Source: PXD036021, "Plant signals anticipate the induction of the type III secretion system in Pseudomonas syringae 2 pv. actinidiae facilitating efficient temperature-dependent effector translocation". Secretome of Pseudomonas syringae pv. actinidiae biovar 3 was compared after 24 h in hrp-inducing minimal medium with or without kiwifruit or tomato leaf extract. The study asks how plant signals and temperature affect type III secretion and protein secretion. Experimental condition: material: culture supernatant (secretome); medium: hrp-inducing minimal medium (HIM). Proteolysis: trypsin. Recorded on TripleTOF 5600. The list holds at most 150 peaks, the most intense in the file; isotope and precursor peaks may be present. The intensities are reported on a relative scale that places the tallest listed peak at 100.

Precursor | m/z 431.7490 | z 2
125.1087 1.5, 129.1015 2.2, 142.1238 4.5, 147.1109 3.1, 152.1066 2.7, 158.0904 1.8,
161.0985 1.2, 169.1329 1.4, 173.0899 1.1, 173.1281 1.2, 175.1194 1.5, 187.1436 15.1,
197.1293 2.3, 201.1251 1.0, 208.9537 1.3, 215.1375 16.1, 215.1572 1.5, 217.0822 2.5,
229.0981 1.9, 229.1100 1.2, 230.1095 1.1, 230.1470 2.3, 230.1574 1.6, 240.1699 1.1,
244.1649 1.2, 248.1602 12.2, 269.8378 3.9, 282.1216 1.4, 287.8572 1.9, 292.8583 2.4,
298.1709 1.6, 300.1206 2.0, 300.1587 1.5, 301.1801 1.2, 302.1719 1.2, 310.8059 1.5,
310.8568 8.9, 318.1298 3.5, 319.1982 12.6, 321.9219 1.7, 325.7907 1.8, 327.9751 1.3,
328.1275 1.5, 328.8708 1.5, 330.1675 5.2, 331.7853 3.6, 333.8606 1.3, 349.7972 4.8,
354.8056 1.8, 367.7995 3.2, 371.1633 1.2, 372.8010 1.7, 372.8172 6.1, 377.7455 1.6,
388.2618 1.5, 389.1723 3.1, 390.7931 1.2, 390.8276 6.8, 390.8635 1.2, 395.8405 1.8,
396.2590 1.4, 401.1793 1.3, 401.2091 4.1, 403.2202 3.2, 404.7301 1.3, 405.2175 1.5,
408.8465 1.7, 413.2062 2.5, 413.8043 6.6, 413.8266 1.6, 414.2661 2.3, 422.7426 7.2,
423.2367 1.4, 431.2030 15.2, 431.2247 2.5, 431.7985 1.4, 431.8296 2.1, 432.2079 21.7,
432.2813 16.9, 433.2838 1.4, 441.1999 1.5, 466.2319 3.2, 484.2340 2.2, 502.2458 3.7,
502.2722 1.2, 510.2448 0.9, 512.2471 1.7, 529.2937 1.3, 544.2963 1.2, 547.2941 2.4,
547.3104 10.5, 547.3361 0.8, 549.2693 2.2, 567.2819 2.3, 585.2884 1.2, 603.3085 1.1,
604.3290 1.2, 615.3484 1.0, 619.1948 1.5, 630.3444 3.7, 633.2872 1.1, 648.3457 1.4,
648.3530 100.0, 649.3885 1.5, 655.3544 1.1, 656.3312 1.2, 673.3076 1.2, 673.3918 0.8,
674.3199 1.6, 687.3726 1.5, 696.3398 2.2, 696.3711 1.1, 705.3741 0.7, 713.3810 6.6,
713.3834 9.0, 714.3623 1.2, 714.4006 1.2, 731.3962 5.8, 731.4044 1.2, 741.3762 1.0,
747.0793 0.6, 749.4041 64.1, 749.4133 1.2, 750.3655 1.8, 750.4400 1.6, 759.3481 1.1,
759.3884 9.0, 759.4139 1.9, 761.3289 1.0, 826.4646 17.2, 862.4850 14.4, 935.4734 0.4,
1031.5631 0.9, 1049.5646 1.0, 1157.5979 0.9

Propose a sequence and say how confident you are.
1) LTTDIATK (0.99)

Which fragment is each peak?
y1-H2O: 129.1015
y1: 147.1109
internal AT: 173.0899
a2: 187.1436
b2-H2O: 197.1293
b2: 215.1375
internal TD: 217.0822
y2-H2O: 230.1470
y2: 248.1602
b3-H2O: 298.1709
internal TTD-H2O: 300.1206
y3-NH3: 302.1719
internal TTD: 318.1298
y3: 319.1982
internal TDI: 330.1675
b4-H2O: 413.2062
y4-H2O: 414.2661
precursor-H2O 2+: 422.7426
precursor-NH3 2+: 423.2367
y5-H2O: 529.2937
b5: 544.2963
y5: 547.3104
y6-H2O: 630.3444
y6: 648.3530
y7-H2O: 731.3962
y7: 749.4041
precursor: 862.4850

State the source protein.
Sugar ABC transporter substrate-binding protein (YA0595_06975, A0AAW4DXH0), residues 72 to 79; it is shared, with other genes numbering 8.

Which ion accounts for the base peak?
The peak at m/z 648.3530 is y6: the last 6 residues (TDIATK), charge 1+.

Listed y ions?
y1, y2, y3, y5, y6 and y7.

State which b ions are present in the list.
b2 and b5.